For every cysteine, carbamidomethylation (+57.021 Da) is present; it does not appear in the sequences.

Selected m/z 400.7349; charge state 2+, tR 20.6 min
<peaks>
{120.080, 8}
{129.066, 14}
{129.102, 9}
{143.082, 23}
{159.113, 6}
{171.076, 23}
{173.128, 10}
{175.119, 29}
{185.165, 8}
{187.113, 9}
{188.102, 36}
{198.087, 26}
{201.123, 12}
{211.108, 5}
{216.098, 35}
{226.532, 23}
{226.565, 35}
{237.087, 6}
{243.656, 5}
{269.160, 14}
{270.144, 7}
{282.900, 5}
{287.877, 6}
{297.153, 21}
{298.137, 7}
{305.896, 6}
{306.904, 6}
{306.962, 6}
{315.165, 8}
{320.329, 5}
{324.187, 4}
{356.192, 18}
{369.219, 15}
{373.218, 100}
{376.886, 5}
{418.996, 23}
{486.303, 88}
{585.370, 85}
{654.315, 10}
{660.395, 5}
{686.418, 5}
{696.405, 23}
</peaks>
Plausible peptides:
1. NTVIPTR (confidence 0.99)
Modified residues: none; Monoisotopic mass: 799.4552 Da; Cleavages seen: 5 of 6; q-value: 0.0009; Neutral mass: 799.455 Da; Residues whose order the peaks leave open: P5-T6
Annotation: 175.12 (y1+), 373.22 (y3+), 486.30 (y4+), 243.66 (y4++), 585.37 (y5+), 686.42 (y6+), 216.10 (b2+), 315.17 (b3+), 356.19 (y3-NH3+), 198.09 (b2-H2O+), 297.15 (b3-H2O+), 298.14 (b3-NH3+), 188.10 (a2+), 173.13 (int(TV-CO)), 201.12 (int(TV))

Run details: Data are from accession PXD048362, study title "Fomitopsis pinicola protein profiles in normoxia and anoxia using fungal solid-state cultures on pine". The sample was taken from Fomitopsis pinicola. Protein digestion was performed with trypsin. MS/MS acquired on Orbitrap Exploris 480.